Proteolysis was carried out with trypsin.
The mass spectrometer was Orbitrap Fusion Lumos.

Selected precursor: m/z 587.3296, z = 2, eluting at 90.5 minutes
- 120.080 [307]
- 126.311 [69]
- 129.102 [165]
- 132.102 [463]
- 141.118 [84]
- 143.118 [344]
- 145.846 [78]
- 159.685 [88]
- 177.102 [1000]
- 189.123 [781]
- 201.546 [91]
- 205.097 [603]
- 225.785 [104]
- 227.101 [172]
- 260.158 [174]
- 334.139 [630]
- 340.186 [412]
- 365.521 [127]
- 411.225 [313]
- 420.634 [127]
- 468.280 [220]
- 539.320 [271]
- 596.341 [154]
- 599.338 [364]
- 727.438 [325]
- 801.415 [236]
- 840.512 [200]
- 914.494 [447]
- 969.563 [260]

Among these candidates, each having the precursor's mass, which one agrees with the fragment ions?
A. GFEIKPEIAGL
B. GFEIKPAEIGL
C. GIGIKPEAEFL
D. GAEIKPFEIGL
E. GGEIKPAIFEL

Chosen: A (GFEIKPEIAGL). Counting the matched b and y ions gives 11 for A, 8 for B, 1 for C, 3 for D and 1 for E.

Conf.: very high, 99%
Peaks accounted for: 132.102 [y1], 189.123 [y2], 260.158 [y3], 599.338 [y6], 727.438 [y7], 840.512 [y8], 969.563 [y9], 205.097 [b2], 334.139 [b3], 801.415 [b7], 914.494 [b8], 177.102 [a2], 227.101 [int. PE], 340.186 [int. PEI], 411.225 [int. PEIA], 468.280 [int. EIKP], 120.080 [Imm-F]